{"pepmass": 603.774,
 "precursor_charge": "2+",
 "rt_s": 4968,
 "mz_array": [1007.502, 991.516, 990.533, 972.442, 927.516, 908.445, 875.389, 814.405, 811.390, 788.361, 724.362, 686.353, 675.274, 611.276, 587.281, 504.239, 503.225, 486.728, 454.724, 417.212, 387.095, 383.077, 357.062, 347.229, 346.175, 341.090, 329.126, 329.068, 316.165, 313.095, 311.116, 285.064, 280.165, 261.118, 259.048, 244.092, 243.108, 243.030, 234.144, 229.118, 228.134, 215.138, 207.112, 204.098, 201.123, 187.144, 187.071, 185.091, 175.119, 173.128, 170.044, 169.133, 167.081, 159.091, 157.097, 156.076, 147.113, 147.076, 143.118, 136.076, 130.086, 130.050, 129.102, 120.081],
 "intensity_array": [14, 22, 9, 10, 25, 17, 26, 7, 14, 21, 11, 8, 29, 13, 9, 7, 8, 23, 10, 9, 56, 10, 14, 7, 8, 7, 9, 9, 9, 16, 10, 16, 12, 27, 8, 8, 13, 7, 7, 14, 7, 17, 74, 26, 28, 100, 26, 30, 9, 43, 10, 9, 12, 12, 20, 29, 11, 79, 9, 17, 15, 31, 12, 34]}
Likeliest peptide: SFPSLGDLM[Oxidation]SH
Posterior probability: 99%
Molecular formula: C52H79N13O18S | Share of listed intensity explained: 27% | Bond coverage: 7 of 10 | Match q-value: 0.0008 | Species: Homo sapiens | Measured neutral mass: 1205.533 Da
Peak assignments: 207.112: a2; 120.081: imm(F); 675.274: y6; 156.076: y1; 875.389: y8; 486.728: y9++; 788.361: y7; 908.445: y9-CH4SO; 811.390: y8-CH4SO; 243.108: y2; 611.276: y6-CH4SO; 724.362: y7-CH4SO; 972.442: y9; 454.724: y9-CH4SO++; 503.225: y4

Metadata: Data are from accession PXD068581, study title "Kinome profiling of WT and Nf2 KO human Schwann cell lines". The sample originates from Homo sapiens. The sample: strain: hTERT ipn02.3 2lambda Schwann cell line; material: cultured Schwann cells; genotype: NF2 knockout; clone: NF2 knockout clone 3; medium: DMEM with 10% fetal bovine serum; extract: multiplexed kinase inhibitor bead (MIB) enrichment. Protein cleavage by trypsin. Fragmentation: HCD; instrument: Q Exactive HF.